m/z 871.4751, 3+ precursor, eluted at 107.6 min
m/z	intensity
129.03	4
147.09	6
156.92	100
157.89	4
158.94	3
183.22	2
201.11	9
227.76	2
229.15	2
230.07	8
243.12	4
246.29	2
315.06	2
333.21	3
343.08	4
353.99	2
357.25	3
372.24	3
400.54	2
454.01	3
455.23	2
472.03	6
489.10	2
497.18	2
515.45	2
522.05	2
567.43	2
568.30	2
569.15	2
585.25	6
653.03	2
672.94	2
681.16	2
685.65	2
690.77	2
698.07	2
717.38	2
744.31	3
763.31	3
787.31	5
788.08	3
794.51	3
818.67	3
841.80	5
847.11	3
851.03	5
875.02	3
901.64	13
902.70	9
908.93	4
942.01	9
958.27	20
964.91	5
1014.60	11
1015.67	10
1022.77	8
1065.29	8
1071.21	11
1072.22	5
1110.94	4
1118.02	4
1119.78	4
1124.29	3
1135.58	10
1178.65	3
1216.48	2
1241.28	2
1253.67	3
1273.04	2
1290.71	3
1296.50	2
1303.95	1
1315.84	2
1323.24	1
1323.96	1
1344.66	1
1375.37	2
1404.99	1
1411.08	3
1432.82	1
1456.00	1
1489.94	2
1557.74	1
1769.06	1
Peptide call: DNLELILTQSVDEIGVRGDLVSVK
Conf.: secure, 99%
Modifications: none
Chemical formula: C113H194N30O40
Precursor error: -1.3 ppm
Matched intensity: 28%
Bonds covered: 11 of 23
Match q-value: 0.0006
Source protein: Large ribosomal subunit protein bL9m (Mrpl9, Q99N94)
Measured neutral mass: 2611.403 Da
Stretches of unproven order: D1-N2, Q9-R17, G18-V21
Fragment annotation: y1-H2O (129.03), y1 (147.09), y2-NH3 (229.15), b2 (230.07), y2 (246.29), y3 (333.21), b3 (343.08), b4 (472.03), b5 (585.25), y7 (717.38), y16^2 (851.03), y17^2 (901.64), y18^2 (958.27), y19^2 (1014.60), y20^2 (1071.21), y21^2 (1135.58), y12-H2O (1253.67)

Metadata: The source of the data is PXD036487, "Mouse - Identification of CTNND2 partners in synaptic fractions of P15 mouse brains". Organism(s): Mus musculus. Sample details: strain: Swiss; material: brain synaptic membrane fraction; time: postnatal day 15. Proteolysis: trypsin. Acquisition details: instrument Orbitrap Fusion, fragmentation HCD. Fragment masses are of low resolution, good to about 0.5 m/z.